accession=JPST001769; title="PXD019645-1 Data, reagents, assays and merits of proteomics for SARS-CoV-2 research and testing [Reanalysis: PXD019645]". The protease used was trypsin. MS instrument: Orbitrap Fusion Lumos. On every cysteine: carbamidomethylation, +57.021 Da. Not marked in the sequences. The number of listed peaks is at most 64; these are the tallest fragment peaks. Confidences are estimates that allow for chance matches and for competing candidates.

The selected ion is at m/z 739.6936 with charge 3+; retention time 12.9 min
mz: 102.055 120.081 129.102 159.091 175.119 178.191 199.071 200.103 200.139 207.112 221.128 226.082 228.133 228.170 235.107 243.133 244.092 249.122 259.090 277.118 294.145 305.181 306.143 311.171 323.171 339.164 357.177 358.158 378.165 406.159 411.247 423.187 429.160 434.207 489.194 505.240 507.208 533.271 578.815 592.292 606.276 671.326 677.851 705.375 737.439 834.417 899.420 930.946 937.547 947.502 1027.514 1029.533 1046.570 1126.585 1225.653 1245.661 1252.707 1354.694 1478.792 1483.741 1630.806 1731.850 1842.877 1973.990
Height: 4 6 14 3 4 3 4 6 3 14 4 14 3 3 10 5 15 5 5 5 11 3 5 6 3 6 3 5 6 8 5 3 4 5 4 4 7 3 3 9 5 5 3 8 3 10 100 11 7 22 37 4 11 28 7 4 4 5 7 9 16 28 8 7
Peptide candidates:
1) ENLETFEEVVKPMMEHVR (confident, 99%)
PTMs: none; Molecular formula: C96H153N25O31S2; Precursor error: -0.7 ppm; Intensity explained: 65%; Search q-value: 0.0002; Residues the ladder does not order: E1-N2, P12-M13, M14-E15, H16-V17
Assignments: 899.420 y_7, 1027.514 y_8, 1126.585 y_9, 1731.850 y_14, 1630.806 y_13, 244.092 b_2, 226.082 b_2-H2O, 930.946 y_15^2, 1483.741 y_12, 1842.877 y_15-H2O, 406.159 int(FEE), 1225.653 y_10, 1973.990 y_16, 507.208 int(ETFE), 120.081 imm(F), 378.165 int(ETF), 339.164 b_3-H2O, 358.158 int(EEV), 277.118 int(FE), 243.133 int(LE), 1354.694 y_11, 259.090 int(EE), 249.122 int(TF), 411.247 y_3, 671.326 y_5, 221.128 int(TF-CO), 175.119 y_1, 102.055 a_1, 677.851 y_11^2, 228.170 int(VK), 200.139 int(NL-CO), 228.133 int(NL), 357.177 b_3